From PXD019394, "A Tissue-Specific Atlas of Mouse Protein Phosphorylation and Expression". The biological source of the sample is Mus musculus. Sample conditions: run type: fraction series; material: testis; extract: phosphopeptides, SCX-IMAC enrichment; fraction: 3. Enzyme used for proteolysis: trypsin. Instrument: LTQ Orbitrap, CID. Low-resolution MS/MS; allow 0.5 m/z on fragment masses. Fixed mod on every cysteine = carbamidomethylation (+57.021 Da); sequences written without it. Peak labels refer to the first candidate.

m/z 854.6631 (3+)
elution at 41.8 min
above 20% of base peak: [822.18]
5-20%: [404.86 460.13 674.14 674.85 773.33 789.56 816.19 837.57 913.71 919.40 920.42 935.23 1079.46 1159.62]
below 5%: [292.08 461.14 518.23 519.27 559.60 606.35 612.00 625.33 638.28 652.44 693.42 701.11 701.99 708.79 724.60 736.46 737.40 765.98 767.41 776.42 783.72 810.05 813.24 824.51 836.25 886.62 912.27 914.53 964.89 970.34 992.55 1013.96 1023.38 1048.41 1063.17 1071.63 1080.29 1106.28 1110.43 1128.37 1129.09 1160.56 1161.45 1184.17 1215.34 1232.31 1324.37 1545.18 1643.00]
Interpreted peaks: 519.27 is y4, 606.35 is y5, 625.33 is b11-H3PO4^2, 638.28 is b6-H3PO4, 652.44 is y12-H3PO4^2, 693.42 is y6, 708.79 is b12-H3PO4^2, 736.46 is b6, 737.40 is b6 isotope, 765.98 is y13^2, 773.33 is b13-H3PO4^2, 822.18 is prec-H3PO4^3, 886.62 is b15-H3PO4^2, 919.40 is y8, 935.23 is b15^2, 1048.41 is y9, 1079.46 is b19-H3PO4^2, 1128.37 is b19^2, 1159.62 is b20-H3PO4^2, 1232.31 is b10
First choice: LRADS[Phospho]IS[Phospho]EEADS[Phospho]EPESSVLCK (medium)
Neutral mass: 2560.967 Da